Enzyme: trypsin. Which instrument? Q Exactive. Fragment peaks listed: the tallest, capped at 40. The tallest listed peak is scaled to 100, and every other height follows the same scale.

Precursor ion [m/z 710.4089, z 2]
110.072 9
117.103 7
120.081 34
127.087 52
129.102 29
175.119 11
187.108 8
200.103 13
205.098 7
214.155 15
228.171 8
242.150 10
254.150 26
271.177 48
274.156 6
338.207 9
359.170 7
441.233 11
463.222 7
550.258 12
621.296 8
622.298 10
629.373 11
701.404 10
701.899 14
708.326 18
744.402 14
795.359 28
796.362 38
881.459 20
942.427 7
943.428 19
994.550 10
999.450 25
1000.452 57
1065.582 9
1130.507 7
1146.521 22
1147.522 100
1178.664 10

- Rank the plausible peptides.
  QILALHDAALAQR
Reliability: very high

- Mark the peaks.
  175.119 [y1 +R], 629.373 [y6], 744.402 [y7 +D], 881.459 [y8 +H], 441.233 [y8++], 994.550 [y9 +L], 1065.582 [y10 +A], 1178.664 [y11 +L], 242.150 [b2 +QI], 338.207 [b3-NH3], 214.155 [a2], 701.404 [parent-H2O++], 701.899 [parent-NH3++], 110.072 [H immonium]

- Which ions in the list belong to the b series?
  b2.